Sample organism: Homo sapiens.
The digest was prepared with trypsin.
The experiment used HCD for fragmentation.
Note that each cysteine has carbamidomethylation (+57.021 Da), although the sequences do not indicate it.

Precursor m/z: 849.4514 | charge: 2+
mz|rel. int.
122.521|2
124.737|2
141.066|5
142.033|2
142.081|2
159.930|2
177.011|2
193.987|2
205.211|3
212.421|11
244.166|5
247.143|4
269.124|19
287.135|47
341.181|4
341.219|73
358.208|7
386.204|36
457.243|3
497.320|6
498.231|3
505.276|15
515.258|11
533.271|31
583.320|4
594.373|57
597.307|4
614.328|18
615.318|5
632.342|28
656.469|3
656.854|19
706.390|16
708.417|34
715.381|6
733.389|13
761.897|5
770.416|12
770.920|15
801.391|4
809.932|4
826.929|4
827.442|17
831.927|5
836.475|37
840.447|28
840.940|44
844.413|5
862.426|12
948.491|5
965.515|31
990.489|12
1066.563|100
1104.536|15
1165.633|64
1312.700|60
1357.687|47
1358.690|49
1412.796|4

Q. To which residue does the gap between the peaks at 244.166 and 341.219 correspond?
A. Observed 97.053, residue mass 97.053, matched to proline (P).

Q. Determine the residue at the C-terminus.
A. Lysine, symbol K.

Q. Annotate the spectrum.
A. [(244.166, "y2 +PK"), (341.219, "y3 +P"), (497.320, "y4 +R"), (594.373, "y5 +P"), (708.417, "y6 +N"), (836.475, "y7 +Q"), (965.515, "y8 +E"), (1066.563, "y9 +T"), (1165.633, "y10 +V"), (583.320, "y10++"), (1312.700, "y11 +F"), (656.854, "y11++"), (706.390, "y12++ +V"), (770.416, "y13++ +Q"), (287.135, "b3 +GTQ"), (386.204, "b4 +V"), (533.271, "b5 +F"), (632.342, "b6 +V"), (733.389, "b7 +T"), (862.426, "b8 +E"), (990.489, "b9 +Q"), (1104.536, "b10 +N"), (1357.687, "b12 +PR"), (948.491, "y8-NH3"), (141.066, "b2-H2O"), (269.124, "b3-H2O"), (515.258, "b5-H2O"), (614.328, "b6-H2O"), (615.318, "b6-NH3"), (715.381, "b7-H2O"), (844.413, "b8-H2O"), (358.208, "a4"), (505.276, "a5"), (840.447, "p-H2O++"), (840.940, "p-NH3++"), (247.143, "internal-VF"), (770.920, "y13++ isotope"), (1358.690, "b12 isotope")]

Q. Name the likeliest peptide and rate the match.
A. GTQVFVTEQNPRPPK, 99%